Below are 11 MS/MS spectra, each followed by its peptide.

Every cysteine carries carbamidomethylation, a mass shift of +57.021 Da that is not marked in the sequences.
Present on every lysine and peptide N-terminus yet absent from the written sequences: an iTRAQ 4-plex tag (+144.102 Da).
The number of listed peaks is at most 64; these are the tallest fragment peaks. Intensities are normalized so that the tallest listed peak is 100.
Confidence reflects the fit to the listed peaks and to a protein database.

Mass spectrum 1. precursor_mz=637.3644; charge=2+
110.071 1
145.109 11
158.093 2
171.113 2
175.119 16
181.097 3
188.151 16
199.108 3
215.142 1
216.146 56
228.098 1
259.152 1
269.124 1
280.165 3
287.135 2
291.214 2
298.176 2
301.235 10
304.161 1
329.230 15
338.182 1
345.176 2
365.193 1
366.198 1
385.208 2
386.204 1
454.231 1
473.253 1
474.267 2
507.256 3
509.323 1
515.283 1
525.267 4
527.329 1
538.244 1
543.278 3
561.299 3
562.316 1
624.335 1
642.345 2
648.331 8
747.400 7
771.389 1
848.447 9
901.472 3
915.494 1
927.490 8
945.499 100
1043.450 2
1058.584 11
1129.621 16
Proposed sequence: AIPTVSSAVER (very high, 99%)
Mods: only the fixed ones | Mass error: -1.3 ppm | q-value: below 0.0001 | Order not shown by the fragments: A8-V9
Peaks accounted for: 175.119 -> y1 | 304.161 -> y2 | 474.267 -> y4 | 561.299 -> y5 | 648.331 -> y6 | 747.400 -> y7 | 848.447 -> y8 | 945.499 -> y9 | 473.253 -> y9^2 | 1058.584 -> y10 | 216.146 -> b1 | 329.230 -> b2 | 527.329 -> b4 | 158.093 -> y1-NH3 | 287.135 -> y2-NH3 | 386.204 -> y3-NH3 | 927.490 -> y9-H2O | 509.323 -> b4-H2O | 188.151 -> a1 | 301.235 -> a2 | 171.113 -> int AV | 181.097 -> int PT-H2O | 199.108 -> int PT | 280.165 -> int PTV-H2O | 298.176 -> int PTV | 345.176 -> int VSSA | 385.208 -> int PTVS | 543.278 -> int PTVSSA | 145.109 -> intact tag

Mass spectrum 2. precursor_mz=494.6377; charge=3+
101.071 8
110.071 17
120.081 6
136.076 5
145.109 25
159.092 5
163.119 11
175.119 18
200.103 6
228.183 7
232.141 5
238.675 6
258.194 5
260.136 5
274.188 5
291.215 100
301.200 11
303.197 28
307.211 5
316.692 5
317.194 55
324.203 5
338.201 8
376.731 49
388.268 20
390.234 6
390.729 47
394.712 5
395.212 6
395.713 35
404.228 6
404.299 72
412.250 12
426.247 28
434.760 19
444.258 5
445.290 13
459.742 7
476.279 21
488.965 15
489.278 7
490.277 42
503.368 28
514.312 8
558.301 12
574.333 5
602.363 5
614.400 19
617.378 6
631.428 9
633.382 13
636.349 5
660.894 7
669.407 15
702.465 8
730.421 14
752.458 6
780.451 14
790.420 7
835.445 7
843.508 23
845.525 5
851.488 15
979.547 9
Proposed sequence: SKEFAQVIK (very high, 99%)
Mods: only the fixed ones | Mass error: -4.5 ppm | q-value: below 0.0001 | Order not shown by the fragments: K2-E3
Peaks accounted for: 291.215 -> y1 | 404.299 -> y2 | 503.368 -> y3 | 631.428 -> y4 | 702.465 -> y5 | 232.141 -> b1 | 633.382 -> b3 | 317.194 -> b3^2 | 780.451 -> b4 | 390.729 -> b4^2 | 851.488 -> b5 | 426.247 -> b5^2 | 979.547 -> b6 | 490.277 -> b6^2 | 274.188 -> y1-NH3 | 614.400 -> y4-NH3 | 617.378 -> y8-NH3^2 | 752.458 -> a4 | 488.965 -> precursor-NH3^3 | 200.103 -> int AQ | 101.071 -> Imm-Q | 120.081 -> Imm-F | 145.109 -> intact tag

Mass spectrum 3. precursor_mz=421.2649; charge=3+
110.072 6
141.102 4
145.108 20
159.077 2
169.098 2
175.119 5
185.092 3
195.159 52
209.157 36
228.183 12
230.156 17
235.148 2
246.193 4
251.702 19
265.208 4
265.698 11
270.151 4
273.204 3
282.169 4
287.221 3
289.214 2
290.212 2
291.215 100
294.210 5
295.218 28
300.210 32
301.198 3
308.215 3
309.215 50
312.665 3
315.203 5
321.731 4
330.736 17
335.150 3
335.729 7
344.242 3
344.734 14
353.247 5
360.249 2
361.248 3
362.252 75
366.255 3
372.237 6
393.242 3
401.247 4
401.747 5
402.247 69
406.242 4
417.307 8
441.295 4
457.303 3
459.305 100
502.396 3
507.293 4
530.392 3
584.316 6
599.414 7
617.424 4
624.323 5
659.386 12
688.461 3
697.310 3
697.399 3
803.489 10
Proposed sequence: KISADPAK (very high, 99%)
Mods: only the fixed ones | Mass error: -3.0 ppm | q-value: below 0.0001 | Order not shown by the fragments: none
Peaks accounted for: 291.215 -> y1 | 362.252 -> y2 | 459.305 -> y3 | 230.156 -> y3^2 | 417.307 -> b1 | 209.157 -> b1^2 | 530.392 -> b2 | 265.698 -> b2^2 | 617.424 -> b3 | 309.215 -> b3^2 | 688.461 -> b4 | 344.734 -> b4^2 | 803.489 -> b5 | 402.247 -> b5^2 | 273.204 -> y1-H2O | 344.242 -> y2-H2O | 441.295 -> y3-H2O | 599.414 -> b3-H2O | 300.210 -> b3-H2O^2 | 335.729 -> b4-H2O^2 | 393.242 -> b5-H2O^2 | 502.396 -> a2 | 141.102 -> int PA-CO | 159.077 -> int SA | 169.098 -> int PA | 145.108 -> intact tag

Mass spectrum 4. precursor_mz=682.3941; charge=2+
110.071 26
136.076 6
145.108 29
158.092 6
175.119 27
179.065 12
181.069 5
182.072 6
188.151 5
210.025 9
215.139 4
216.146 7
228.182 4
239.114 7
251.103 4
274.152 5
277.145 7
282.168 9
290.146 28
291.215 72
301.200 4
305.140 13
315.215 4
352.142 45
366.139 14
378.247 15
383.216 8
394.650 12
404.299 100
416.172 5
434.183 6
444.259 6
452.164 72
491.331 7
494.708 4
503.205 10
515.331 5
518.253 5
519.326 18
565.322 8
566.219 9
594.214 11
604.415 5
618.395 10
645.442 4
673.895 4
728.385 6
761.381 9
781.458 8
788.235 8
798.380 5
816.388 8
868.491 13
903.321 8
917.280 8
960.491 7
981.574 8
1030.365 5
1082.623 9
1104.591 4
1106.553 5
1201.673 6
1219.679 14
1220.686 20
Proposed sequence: HTLSYVDIK (very high, 99%)
Mods: only the fixed ones | Mass error: -1.1 ppm | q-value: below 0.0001 | Order not shown by the fragments: none
Peaks accounted for: 291.215 -> y1 | 404.299 -> y2 | 519.326 -> y3 | 618.395 -> y4 | 781.458 -> y5 | 868.491 -> y6 | 981.574 -> y7 | 1082.623 -> y8 | 282.168 -> b1 | 383.216 -> b2 | 960.491 -> b7 | 565.322 -> b4-H2O | 728.385 -> b5-H2O | 110.071 -> Imm-H | 136.076 -> Imm-Y | 145.108 -> intact tag

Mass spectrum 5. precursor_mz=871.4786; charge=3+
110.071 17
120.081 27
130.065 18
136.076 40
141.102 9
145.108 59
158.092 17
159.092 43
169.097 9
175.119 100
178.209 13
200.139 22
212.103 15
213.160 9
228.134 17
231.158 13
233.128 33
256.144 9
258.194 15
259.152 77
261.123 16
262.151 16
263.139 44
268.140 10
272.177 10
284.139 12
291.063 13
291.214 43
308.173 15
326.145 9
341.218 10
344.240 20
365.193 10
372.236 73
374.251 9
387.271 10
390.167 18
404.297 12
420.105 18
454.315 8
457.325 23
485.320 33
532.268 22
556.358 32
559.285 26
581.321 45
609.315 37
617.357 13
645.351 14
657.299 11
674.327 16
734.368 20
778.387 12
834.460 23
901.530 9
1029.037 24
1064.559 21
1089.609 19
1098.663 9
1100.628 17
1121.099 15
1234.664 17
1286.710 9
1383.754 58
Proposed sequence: NLLAPYEQRPWAQTNWILVR (very high, 99%)
Mods: only the fixed ones | Mass error: -0.2 ppm | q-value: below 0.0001 | Order not shown by the fragments: P5-E7, Q8-R9, A12-Q13, T14-I17, L18-V19
Peaks accounted for: 175.119 -> y1 | 387.271 -> y3 | 901.530 -> y7 | 1100.628 -> y9 | 1286.710 -> y10 | 1383.754 -> y11 | 834.460 -> y13^2 | 1029.037 -> y16^2 | 1064.559 -> y17^2 | 1121.099 -> y18^2 | 259.152 -> b1 | 372.236 -> b2 | 485.320 -> b3 | 556.358 -> b4 | 158.092 -> y1-NH3 | 231.158 -> a1 | 344.240 -> a2 | 457.325 -> a3 | 141.102 -> int AP-CO | 169.097 -> int AP | 213.160 -> int LV | 233.128 -> int PY-CO | 256.144 -> int PW-CO | 261.123 -> int PY | 284.139 -> int PW | 390.167 -> int PYE | 674.327 -> int PYEQR | 136.076 -> Imm-Y | 159.092 -> Imm-W | 145.108 -> intact tag

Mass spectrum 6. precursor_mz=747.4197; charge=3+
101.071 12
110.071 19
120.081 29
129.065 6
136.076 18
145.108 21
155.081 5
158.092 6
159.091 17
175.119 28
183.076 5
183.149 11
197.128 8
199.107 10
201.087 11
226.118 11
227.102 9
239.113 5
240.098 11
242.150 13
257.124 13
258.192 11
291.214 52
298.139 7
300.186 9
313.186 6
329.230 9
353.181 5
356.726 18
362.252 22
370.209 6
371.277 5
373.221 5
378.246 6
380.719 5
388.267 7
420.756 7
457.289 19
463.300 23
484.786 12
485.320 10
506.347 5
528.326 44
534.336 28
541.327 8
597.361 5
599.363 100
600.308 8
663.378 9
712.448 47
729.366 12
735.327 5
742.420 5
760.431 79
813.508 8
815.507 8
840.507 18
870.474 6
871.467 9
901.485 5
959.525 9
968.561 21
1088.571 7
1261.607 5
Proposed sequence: ALQAAIQQLAEAQPEATAK (very high, 99%)
Mods: only the fixed ones | Mass error: -1.9 ppm | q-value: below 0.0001 | Order not shown by the fragments: A1-L2, L9-A10, A12-Q13
Peaks accounted for: 291.214 -> y1 | 362.252 -> y2 | 463.300 -> y3 | 534.336 -> y4 | 663.378 -> y5 | 760.431 -> y6 | 380.719 -> y6^2 | 959.525 -> y8 | 1088.571 -> y9 | 329.230 -> b2 | 457.289 -> b3 | 528.326 -> b4 | 599.363 -> b5 | 712.448 -> b6 | 840.507 -> b7 | 968.561 -> b8 | 742.420 -> y6-H2O | 870.474 -> y7-H2O | 871.467 -> y7-NH3 | 183.076 -> int AE-H2O | 199.107 -> int PE-CO | 201.087 -> int AE | 226.118 -> int QP | 227.102 -> int PE | 242.150 -> int LQ | 257.124 -> int QQ | 298.139 -> int PEA | 313.186 -> int LQA | 370.209 -> int IQQ | 101.071 -> Imm-Q | 145.108 -> intact tag

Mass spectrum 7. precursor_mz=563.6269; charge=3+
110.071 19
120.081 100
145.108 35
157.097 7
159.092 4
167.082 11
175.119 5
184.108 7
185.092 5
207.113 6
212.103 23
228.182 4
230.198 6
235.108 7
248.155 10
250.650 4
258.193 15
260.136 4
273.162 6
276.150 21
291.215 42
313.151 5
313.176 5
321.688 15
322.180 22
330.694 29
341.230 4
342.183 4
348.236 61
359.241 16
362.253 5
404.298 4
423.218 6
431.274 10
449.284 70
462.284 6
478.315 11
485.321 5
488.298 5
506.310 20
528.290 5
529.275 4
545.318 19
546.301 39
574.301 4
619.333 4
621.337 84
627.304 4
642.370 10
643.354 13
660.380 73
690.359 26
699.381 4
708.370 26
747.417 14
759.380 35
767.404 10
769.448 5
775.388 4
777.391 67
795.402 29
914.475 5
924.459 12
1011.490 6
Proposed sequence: LTFDSSFSPNTGK (very high, 99%)
Mods: only the fixed ones | Mass error: -4.3 ppm | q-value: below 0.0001 | Order not shown by the fragments: P9-N10
Peaks accounted for: 291.215 -> y1 | 348.236 -> y2 | 449.284 -> y3 | 660.380 -> y5 | 330.694 -> y5^2 | 747.417 -> y6 | 258.193 -> b1 | 359.241 -> b2 | 506.310 -> b3 | 621.337 -> b4 | 708.370 -> b5 | 795.402 -> b6 | 431.274 -> y3-H2O | 545.318 -> y4-H2O | 546.301 -> y4-NH3 | 273.162 -> y4-H2O^2 | 642.370 -> y5-H2O | 643.354 -> y5-NH3 | 321.688 -> y5-H2O^2 | 322.180 -> y5-NH3^2 | 341.230 -> b2-H2O | 488.298 -> b3-H2O | 690.359 -> b5-H2O | 777.391 -> b6-H2O | 924.459 -> b7-H2O | 1011.490 -> b8-H2O | 230.198 -> a1 | 478.315 -> a3 | 767.404 -> a6 | 157.097 -> int SP-CO | 167.082 -> int SP-H2O | 184.108 -> int PN-CO | 185.092 -> int SP | 207.113 -> int SF-CO | 212.103 -> int PN | 235.108 -> int SF | 313.151 -> int PNT | 120.081 -> Imm-F | 145.108 -> intact tag

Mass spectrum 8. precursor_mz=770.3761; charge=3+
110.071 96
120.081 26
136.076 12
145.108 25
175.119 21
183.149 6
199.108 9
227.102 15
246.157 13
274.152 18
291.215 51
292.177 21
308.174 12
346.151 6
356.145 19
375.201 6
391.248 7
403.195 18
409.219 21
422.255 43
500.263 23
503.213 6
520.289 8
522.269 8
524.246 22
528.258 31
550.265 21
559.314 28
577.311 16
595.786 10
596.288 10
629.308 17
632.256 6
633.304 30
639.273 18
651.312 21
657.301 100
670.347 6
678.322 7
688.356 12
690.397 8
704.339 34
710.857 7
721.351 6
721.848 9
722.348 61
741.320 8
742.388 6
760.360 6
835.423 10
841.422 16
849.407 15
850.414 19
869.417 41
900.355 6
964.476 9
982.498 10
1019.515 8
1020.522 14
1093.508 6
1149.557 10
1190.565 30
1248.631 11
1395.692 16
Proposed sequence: EEFTAFLHPEEFEHMK (very high, 99%)
Mods: only the fixed ones | Mass error: -0.6 ppm | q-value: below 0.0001 | Order not shown by the fragments: none
Peaks accounted for: 291.215 -> y1 | 422.255 -> y2 | 559.314 -> y3 | 688.356 -> y4 | 835.423 -> y5 | 964.476 -> y6 | 1093.508 -> y7 | 1190.565 -> y8 | 595.786 -> y8^2 | 274.152 -> b1 | 403.195 -> b2 | 550.265 -> b3 | 651.312 -> b4 | 722.348 -> b5 | 869.417 -> b6 | 982.498 -> b7 | 670.347 -> y4-H2O | 633.304 -> b4-H2O | 704.339 -> b5-H2O | 246.157 -> a1 | 375.201 -> a2 | 522.269 -> a3 | 841.422 -> a6 | 199.108 -> int PE-CO | 227.102 -> int PE | 356.145 -> int PEE | 503.213 -> int PEEF | 632.256 -> int PEEFE | 110.071 -> Imm-H | 120.081 -> Imm-F | 145.108 -> intact tag | 596.288 -> y8^2 M+1

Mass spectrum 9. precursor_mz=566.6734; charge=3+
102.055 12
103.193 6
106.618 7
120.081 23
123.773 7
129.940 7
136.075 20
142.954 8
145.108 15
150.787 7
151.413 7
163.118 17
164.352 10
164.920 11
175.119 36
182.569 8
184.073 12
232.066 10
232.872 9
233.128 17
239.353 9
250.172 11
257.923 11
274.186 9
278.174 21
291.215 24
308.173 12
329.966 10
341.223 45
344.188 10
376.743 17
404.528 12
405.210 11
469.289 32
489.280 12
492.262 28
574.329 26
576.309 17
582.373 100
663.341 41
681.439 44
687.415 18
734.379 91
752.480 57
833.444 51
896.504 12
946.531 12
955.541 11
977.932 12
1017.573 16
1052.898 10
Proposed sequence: GVPALVALVASSQSVR (very high, 99%)
Mods: only the fixed ones | Mass error: +1.5 ppm | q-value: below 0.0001 | Order not shown by the fragments: G1-A4, Q13-S14
Peaks accounted for: 175.119 -> y1 | 274.186 -> y2 | 489.280 -> y4 | 576.309 -> y5 | 663.341 -> y6 | 734.379 -> y7 | 833.444 -> y8 | 946.531 -> y9 | 1017.573 -> y10 | 469.289 -> b4 | 582.373 -> b5 | 681.439 -> b6 | 752.480 -> b7 | 145.108 -> intact tag

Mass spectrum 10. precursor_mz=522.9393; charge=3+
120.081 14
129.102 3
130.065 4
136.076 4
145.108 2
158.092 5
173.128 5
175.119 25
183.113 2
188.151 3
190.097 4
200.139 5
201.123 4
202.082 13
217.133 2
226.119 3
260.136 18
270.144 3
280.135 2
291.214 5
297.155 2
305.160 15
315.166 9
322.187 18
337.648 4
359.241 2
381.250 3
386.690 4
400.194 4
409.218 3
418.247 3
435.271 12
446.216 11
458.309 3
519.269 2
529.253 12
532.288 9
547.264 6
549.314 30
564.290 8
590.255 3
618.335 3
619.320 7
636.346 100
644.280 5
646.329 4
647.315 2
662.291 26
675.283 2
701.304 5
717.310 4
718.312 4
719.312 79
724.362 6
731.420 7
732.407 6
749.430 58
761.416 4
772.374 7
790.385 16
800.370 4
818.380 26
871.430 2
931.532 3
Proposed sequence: DWTDGVLSNIFR (very high, 99%)
Mods: only the fixed ones | Mass error: +0.1 ppm | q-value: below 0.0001 | Order not shown by the fragments: none
Peaks accounted for: 175.119 -> y1 | 322.187 -> y2 | 435.271 -> y3 | 549.314 -> y4 | 636.346 -> y5 | 749.430 -> y6 | 260.136 -> b1 | 446.216 -> b2 | 547.264 -> b3 | 662.291 -> b4 | 719.312 -> b5 | 818.380 -> b6 | 158.092 -> y1-NH3 | 305.160 -> y2-NH3 | 418.247 -> y3-NH3 | 532.288 -> y4-NH3 | 618.335 -> y5-H2O | 619.320 -> y5-NH3 | 731.420 -> y6-H2O | 732.407 -> y6-NH3 | 529.253 -> b3-H2O | 644.280 -> b4-H2O | 701.304 -> b5-H2O | 800.370 -> b6-H2O | 519.269 -> a3 | 790.385 -> a6 | 173.128 -> int LS-CO | 183.113 -> int LS-H2O | 201.123 -> int LS | 202.082 -> int SN | 297.155 -> int LSN-H2O | 315.166 -> int LSN | 120.081 -> Imm-F | 145.108 -> intact tag

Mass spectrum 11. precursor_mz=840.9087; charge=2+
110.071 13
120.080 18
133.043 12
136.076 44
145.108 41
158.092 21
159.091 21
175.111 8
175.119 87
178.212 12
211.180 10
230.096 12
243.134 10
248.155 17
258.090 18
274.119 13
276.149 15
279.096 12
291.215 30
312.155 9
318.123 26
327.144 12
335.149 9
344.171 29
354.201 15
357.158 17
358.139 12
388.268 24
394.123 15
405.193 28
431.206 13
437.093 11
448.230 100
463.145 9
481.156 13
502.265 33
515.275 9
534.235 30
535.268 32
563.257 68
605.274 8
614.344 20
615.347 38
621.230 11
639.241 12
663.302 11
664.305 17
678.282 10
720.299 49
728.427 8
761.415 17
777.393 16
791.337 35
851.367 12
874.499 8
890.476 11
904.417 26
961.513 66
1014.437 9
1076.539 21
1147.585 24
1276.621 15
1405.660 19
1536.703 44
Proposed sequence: MEEADALIESLCR (very high, 99%)
Mods: only the fixed ones | Mass error: +2.9 ppm | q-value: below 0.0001 | Order not shown by the fragments: none
Peaks accounted for: 175.119 -> y1 | 335.149 -> y2 | 448.230 -> y3 | 535.268 -> y4 | 664.305 -> y5 | 777.393 -> y6 | 890.476 -> y7 | 961.513 -> y8 | 1076.539 -> y9 | 1147.585 -> y10 | 1276.621 -> y11 | 1405.660 -> y12 | 276.149 -> b1 | 405.193 -> b2 | 534.235 -> b3 | 605.274 -> b4 | 720.299 -> b5 | 791.337 -> b6 | 904.417 -> b7 | 158.092 -> y1-NH3 | 318.123 -> y2-NH3 | 431.206 -> y3-NH3 | 248.155 -> a1 | 243.134 -> int IE | 133.043 -> Imm-C(cam) | 145.108 -> intact tag

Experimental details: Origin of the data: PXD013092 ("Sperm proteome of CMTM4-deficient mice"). Origin (species): Mus musculus. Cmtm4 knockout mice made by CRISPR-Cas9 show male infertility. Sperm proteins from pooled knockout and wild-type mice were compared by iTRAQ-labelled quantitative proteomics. Conditions of this sample: material: sperm; itraq mix: Cmtm4 knockout and wild type. Proteolysis: trypsin. Spectra were acquired on Q Exactive.